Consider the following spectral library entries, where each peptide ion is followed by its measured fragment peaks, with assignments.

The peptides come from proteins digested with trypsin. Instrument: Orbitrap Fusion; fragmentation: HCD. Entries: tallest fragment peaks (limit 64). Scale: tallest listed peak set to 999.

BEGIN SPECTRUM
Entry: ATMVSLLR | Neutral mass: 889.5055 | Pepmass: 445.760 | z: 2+
• 100.08|200
• 104.05|35
• 104.05|547 <imm. M>
• 110.06|72
• 120.08|151
• 127.09|80
• 129.10|148
• 130.09|29
• 136.08|40
• 143.12|69
• 145.10|382 <a2>
• 147.11|55
• 149.04|126
• 150.04|29
• 155.08|112 <b2-H2O>
• 156.11|57
• 157.10|161
• 158.09|72 <y1-NH3>
• 159.09|30
• 167.06|109
• 167.08|26
• 173.09|218 <b2>
• 173.13|70 <int(SL-CO)>
• 173.43|163
• 175.12|405 <y1>
• 187.11|37 <int(VS)>
• 199.18|49
• 201.12|102 <int(SL)>
• 203.12|345 <int(MV-CO)>
• 205.10|153 <int(TM-CO)>
• 215.09|43 <int(TM-H2O)>
• 225.04|80
• 228.17|29
• 231.12|82 <int(MV)>
• 233.10|89 <int(TM)>
• 241.10|27
• 271.18|209 <y2-NH3>
• 282.18|93 <int(VSL-H2O)>
• 286.12|228 <b3-H2O>
• 288.20|93 <y2>
• 293.61|26
• 300.14|48 <int(MVS-H2O)>
• 300.19|36 <int(VSL)>
• 302.86|28
• 318.15|65 <int(MVS)>
• 324.99|34
• 335.72|27
• 341.02|105
• 359.03|451
• 360.03|484
• 384.26|45 <y3-NH3>
• 401.29|58 <y3>
• 456.29|30
• 471.29|50 <y4-NH3>
• 488.32|999 <y4>
• 494.04|29
• 560.31|32
• 587.39|945 <y5>
• 613.33|82
• 683.45|32
• 700.42|34 <y6-H2O>
• 706.69|26
• 718.43|653 <y6>
• 819.49|30
END SPECTRUM
Confidence: almost certain, 99%